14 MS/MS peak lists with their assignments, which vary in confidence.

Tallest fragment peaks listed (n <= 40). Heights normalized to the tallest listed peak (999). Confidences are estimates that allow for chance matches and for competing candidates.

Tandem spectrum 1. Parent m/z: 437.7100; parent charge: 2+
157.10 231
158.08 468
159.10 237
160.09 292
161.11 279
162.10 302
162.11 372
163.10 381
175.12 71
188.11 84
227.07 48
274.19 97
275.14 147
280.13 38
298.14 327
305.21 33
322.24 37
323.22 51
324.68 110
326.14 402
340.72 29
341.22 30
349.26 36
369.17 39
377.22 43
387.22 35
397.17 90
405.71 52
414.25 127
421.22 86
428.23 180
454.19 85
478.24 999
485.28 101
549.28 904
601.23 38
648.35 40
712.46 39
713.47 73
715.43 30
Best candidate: no peptide assigned

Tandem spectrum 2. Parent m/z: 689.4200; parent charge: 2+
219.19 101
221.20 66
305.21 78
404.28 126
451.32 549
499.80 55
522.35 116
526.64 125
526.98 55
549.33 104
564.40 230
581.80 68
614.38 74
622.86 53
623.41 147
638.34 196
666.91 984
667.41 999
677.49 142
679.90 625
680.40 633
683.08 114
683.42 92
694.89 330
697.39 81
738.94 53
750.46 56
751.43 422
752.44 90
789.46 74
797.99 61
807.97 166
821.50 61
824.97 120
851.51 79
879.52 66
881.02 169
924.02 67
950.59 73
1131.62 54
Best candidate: unidentified

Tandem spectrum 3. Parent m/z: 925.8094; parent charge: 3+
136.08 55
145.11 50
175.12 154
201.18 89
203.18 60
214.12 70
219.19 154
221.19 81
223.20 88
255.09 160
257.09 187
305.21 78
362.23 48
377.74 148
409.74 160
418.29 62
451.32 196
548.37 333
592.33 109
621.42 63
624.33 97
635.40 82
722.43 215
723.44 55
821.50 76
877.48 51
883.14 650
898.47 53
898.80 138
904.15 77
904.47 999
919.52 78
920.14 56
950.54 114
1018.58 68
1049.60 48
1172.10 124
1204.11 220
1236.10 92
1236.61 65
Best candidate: [+304.2054]-GSGLGTAAVTM[+15.9949]FDNTVDM[+15.9949]VGAIRR (medium)
Assignments: 175.12 y1; 305.21 tag ion; 362.23 b1; 377.74 y7-CH4SO(2+); 409.74 y7(2+); 592.33 y11-CH4SO(2+); 624.33 y11(2+); 904.47 parent-CH4SO(3+); 919.52 b8; 920.14 parent-NH3(3+); 1018.58 b9

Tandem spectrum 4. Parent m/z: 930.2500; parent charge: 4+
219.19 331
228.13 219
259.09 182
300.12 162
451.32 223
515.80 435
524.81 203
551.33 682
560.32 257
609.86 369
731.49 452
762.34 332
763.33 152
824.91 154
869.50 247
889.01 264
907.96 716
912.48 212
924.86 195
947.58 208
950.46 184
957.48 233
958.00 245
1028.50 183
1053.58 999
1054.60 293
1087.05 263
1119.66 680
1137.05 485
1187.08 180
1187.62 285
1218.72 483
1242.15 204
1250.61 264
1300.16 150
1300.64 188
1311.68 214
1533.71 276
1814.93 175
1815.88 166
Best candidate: [+304.2054]-TLLVTDTAVQVTEEVPAIYDSDPSPLLYHAR (fairly high)
Assignments: 228.13 int. VQ; 259.09 int. EE; 300.12 int. SDP; 731.49 b4; 869.50 y7; 907.96 y16(2+); 947.58 b6; 957.48 y17(2+); 1053.58 y9; 1119.66 b8; 1137.05 y20(2+); 1218.72 b9; 1250.61 y22(2+); 1300.16 y23(2+); 1533.71 y13; 1814.93 y16

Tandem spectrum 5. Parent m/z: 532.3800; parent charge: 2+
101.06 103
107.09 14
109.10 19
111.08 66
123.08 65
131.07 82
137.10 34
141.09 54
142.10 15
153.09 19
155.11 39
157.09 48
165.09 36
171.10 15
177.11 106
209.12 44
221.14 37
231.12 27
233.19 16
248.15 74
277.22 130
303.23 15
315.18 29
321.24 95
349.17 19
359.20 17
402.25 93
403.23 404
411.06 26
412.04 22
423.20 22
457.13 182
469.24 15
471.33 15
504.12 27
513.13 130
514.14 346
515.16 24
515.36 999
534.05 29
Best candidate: no confident match

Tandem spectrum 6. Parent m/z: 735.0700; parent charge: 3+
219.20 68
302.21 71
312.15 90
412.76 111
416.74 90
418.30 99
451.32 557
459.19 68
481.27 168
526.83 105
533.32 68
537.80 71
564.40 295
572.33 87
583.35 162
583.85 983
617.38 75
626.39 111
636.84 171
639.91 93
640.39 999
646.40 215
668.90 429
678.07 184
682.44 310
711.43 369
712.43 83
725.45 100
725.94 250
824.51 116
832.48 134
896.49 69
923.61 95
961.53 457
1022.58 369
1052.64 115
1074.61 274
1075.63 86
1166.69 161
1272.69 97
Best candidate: none found

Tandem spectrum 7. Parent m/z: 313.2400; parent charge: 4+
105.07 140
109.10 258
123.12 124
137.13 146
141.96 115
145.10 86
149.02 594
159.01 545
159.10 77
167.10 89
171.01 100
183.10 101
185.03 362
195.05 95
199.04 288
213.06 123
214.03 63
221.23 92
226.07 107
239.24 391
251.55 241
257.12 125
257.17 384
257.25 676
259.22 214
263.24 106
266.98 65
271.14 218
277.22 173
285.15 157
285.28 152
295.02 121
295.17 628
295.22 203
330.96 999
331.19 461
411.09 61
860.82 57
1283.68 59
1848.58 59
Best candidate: not identified

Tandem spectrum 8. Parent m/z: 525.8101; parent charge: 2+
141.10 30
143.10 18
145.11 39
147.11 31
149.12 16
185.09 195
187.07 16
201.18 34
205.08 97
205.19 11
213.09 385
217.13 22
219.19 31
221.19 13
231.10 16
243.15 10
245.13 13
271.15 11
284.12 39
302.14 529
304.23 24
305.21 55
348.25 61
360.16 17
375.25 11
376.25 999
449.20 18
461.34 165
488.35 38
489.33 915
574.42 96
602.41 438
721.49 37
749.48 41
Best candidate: [+304.2054]-AILFPDA (medium)
Assignments: 185.09 int. PD-CO; 187.07 y2-H2O; 205.08 y2; 213.09 int. PD; 217.13 int. FP-CO; 245.13 int. FP; 284.12 y3-H2O; 302.14 y3; 305.21 tag ion; 348.25 a1; 376.25 b1; 449.20 y4; 461.34 a2; 489.33 b2; 574.42 a3; 602.41 b3; 721.49 a4; 749.48 b4

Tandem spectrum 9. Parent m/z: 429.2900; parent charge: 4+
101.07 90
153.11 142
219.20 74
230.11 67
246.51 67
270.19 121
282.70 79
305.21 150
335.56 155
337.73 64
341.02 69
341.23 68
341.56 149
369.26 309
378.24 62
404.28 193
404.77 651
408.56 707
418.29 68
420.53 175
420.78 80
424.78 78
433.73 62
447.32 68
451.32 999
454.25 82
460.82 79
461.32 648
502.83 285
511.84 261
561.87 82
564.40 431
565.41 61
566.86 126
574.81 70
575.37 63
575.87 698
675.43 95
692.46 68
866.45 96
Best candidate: [+304.2054]-K[+304.2054]ALTQLK[+304.2054] (fairly high)
Assignments: 101.07 immonium Q; 230.11 int. TQ; 282.70 y2(2+); 305.21 tag ion; 369.26 b1(2+); 404.77 b2(2+); 424.78 parent-H2O(4+); 451.32 y1; 461.32 b3(2+); 502.83 b4-H2O(2+); 511.84 b4(2+); 564.40 y2; 566.86 b5-H2O(2+); 575.87 b5(2+); 675.43 y3-NH3; 692.46 y3

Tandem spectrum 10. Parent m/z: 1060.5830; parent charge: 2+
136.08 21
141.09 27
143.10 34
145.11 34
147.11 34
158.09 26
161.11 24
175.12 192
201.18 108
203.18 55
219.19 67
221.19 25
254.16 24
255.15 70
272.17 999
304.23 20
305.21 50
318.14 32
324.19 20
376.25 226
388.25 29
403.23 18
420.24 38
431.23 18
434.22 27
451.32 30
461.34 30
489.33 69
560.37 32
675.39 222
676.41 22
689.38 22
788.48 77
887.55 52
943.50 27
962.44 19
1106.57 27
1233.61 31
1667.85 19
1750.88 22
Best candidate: [+304.2054]-AIADIVPGYISTEVDPR (high)
Assignments: 136.08 immonium Y; 158.09 y1-NH3; 175.12 y1; 254.16 y2-H2O; 255.15 y2-NH3; 272.17 y2; 305.21 tag ion; 318.14 int. PGY; 376.25 b1; 431.23 int. PGYI; 461.34 a2; 489.33 b2; 560.37 b3; 675.39 b4; 788.48 b5; 887.55 b6; 1233.61 y11

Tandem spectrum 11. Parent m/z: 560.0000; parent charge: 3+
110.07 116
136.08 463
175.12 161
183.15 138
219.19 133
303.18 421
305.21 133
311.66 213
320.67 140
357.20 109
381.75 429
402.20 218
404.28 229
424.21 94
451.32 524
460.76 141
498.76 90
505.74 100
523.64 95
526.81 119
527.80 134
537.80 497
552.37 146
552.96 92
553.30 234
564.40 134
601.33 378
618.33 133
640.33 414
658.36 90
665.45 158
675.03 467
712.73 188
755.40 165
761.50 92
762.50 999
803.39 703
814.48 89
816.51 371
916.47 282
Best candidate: [+304.2054]-STM[+15.9949]YLPTLK[+304.2054] (fairly high)
Assignments: 136.08 immonium Y; 305.21 tag ion; 381.75 y4(2+); 451.32 y1; 564.40 y2; 640.33 b3; 665.45 y3; 762.50 y4; 803.39 b4; 916.47 b5

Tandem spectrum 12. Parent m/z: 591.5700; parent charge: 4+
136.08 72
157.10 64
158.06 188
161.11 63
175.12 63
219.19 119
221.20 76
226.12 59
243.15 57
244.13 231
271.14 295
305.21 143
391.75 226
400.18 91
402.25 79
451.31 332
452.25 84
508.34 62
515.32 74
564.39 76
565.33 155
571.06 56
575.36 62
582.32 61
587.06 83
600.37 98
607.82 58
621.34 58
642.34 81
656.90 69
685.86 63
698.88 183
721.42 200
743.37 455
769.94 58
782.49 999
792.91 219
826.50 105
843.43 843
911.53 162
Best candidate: [+304.2054]-M[+15.9949]LITVDEELNWRPVTAR (fairly high)
Assignments: 175.12 y1; 452.25 b1; 565.33 b2; 621.34 y10(2+); 685.86 y11(2+); 743.37 y12(2+); 792.91 y13(2+); 843.43 y14(2+)

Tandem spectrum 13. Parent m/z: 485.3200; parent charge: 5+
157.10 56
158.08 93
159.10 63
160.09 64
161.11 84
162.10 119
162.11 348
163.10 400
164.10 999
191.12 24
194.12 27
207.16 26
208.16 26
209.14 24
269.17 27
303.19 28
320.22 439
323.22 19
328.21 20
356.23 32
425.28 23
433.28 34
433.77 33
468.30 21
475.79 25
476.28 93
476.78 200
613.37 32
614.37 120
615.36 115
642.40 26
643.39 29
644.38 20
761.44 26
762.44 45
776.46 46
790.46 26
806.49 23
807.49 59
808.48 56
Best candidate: no peptide assigned

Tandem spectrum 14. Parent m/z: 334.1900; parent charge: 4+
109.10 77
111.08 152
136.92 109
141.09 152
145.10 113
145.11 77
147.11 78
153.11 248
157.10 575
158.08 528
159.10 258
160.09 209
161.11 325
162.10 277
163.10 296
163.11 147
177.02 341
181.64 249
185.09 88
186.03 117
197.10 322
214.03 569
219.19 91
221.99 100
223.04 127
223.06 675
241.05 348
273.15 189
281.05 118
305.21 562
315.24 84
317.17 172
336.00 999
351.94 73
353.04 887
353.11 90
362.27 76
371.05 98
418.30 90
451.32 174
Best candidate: unidentified

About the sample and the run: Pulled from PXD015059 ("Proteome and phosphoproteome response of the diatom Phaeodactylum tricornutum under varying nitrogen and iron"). The biological source of the sample is Phaeodactylum tricornutum. Proteins were digested with trypsin. Analysis was carried out on LTQ Orbitrap Velos.